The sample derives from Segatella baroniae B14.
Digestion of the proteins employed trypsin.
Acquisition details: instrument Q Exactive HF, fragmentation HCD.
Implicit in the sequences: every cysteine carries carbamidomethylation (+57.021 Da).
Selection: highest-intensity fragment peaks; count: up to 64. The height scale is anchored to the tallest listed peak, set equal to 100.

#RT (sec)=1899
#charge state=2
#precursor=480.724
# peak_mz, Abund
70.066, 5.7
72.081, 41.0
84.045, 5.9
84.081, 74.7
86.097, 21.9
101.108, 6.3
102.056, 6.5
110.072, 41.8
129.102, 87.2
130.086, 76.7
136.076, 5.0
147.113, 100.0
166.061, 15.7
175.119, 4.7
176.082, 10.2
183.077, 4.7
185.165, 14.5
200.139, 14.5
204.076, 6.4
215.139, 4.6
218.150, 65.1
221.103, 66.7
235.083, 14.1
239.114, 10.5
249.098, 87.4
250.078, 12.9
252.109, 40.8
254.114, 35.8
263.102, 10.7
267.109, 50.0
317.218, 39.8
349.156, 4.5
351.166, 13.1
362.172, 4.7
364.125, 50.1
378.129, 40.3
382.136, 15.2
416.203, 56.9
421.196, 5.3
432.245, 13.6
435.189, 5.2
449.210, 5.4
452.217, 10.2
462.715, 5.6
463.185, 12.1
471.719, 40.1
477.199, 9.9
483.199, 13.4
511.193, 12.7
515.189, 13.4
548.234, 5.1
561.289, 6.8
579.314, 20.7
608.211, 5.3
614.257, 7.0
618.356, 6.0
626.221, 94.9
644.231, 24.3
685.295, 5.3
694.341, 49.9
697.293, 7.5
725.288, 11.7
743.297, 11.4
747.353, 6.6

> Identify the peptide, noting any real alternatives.
EHDFDVAK (prob. 99%)

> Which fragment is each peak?
72.08 → immonium V
84.05 → immonium E-H2O
84.08 → immonium K-NH3
101.11 → immonium K
102.06 → a1
110.07 → immonium H
129.10 → y1-H2O
130.09 → y1-NH3
147.11 → y1
200.14 → y2-H2O
218.15 → y2
239.11 → a2
249.10 → b2-H2O
263.10 → internal DF
267.11 → b2
317.22 → y3
362.17 → internal FDV
364.13 → b3-H2O
378.13 → internal DFD
382.14 → b3
416.20 → y7^2
432.25 → y4
471.72 → parent-H2O^2
477.20 → internal DFDV
511.19 → b4-H2O
515.19 → internal HDFD
579.31 → y5
626.22 → b5-H2O
644.23 → b5
694.34 → y6
725.29 → b6-H2O
743.30 → b6

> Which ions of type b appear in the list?
b2, b3, b5 and b6.

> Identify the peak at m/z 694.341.
You are looking at y6 at m/z 694.341, which corresponds to the last 6 residues (DFDVAK), charge 1+.

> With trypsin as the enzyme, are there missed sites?
Missed sites: 0.